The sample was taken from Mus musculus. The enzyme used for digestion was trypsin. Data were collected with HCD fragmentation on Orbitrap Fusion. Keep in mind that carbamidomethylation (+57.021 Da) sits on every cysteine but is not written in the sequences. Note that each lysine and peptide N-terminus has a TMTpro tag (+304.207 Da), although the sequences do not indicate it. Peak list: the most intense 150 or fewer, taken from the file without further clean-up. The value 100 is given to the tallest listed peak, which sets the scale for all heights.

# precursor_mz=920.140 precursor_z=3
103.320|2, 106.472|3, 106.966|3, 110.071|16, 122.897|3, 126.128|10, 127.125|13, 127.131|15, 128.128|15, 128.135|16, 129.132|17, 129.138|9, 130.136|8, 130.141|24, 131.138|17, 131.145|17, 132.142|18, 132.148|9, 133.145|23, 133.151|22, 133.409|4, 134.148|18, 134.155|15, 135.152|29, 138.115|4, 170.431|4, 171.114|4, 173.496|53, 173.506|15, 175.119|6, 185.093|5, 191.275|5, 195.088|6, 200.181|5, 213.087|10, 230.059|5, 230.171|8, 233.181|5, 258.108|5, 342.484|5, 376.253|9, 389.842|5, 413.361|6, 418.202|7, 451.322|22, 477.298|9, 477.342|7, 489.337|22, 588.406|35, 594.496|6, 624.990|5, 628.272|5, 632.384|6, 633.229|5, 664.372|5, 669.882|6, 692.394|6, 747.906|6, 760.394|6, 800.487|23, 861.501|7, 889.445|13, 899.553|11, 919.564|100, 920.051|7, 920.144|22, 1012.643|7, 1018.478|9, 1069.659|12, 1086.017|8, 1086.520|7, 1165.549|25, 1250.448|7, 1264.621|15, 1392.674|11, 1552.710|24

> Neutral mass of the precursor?
That works out to 2757.398 Da: (m/z − 1.00728) × 3.

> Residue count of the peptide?
It contains 22 residues.

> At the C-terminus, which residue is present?
R = arginine.

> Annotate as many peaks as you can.
- 110.071: imm. H
- 126.128: reporter
- 127.125: reporter
- 127.131: reporter
- 128.128: reporter
- 128.135: reporter
- 129.132: reporter
- 129.138: reporter
- 130.136: reporter
- 130.141: reporter
- 131.138: reporter
- 131.145: reporter
- 132.142: reporter
- 132.148: reporter
- 133.145: reporter
- 133.151: reporter
- 134.148: reporter
- 134.155: reporter
- 135.152: reporter
- 171.114: internal-LG
- 175.119: y1
- 185.093: internal-PD-28
- 195.088: internal-GH
- 213.087: internal-PD
- 376.253: b1
- 418.202: y4
- 489.337: b2
- 588.406: b3
- 747.906: b11^2+
- 760.394: y7
- 800.487: b5
- 889.445: y8
- 899.553: b6
- 920.144: precursor^3+
- 1012.643: b7
- 1018.478: y9
- 1069.659: b8
- 1086.017: y19^2+
- 1086.520: y19^2+ 13C
- 1165.549: y10
- 1264.621: y11
- 1392.674: y12
- 1552.710: y13

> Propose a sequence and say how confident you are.
ALVPDVLGHCQVFEETQIGGER
Reliability: near certain

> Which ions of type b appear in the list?
b1, b2, b3, b5, b6, b7, b8 and b11.

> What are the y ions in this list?
y1, y4, y7, y8, y9, y10, y11, y12, y13 and y19.

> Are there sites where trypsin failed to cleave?
No, none.

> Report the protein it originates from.
T-complex protein 1 subunit eta (Cct7, P80313), residues 336 to 357.